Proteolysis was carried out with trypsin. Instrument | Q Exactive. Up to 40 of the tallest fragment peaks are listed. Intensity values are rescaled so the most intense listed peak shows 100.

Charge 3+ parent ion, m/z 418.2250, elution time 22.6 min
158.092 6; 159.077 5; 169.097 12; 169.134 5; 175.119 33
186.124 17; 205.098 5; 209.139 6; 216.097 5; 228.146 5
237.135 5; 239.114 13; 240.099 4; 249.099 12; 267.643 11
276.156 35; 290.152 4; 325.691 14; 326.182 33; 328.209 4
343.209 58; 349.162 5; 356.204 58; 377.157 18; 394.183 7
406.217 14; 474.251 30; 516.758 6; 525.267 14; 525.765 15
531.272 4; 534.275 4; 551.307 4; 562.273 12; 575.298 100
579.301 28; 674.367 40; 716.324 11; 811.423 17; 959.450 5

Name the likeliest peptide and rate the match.
1. GKQQHVTMPAR (confidence 99%)

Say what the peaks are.
158.092 (y1-NH3); 169.097 (b2-NH3); 175.119 (y1); 186.124 (b2); 209.139 (int(HV-CO)); 228.146 (y2-H2O); 237.135 (int(HV)); 290.152 (b5 2+); 326.182 (y3-NH3); 343.209 (y3); 394.183 (int(QQH)); 406.217 (y7 2+); 474.251 (y4); 525.267 (y9-H2O 2+); 525.765 (y9-NH3 2+); 534.275 (y9 2+); 551.307 (a5); 562.273 (b5-NH3); 575.298 (y5); 579.301 (b5); 674.367 (y6); 811.423 (y7)

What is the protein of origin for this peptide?
Glutamine synthetase (glnA, Q9HU65), residues 26 to 36.

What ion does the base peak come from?
m/z 575.298 corresponds to y5, i.e. the last 5 residues (TMPAR), charge 1+.

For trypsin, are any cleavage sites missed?
The chain stayed uncut after K2, which makes 1.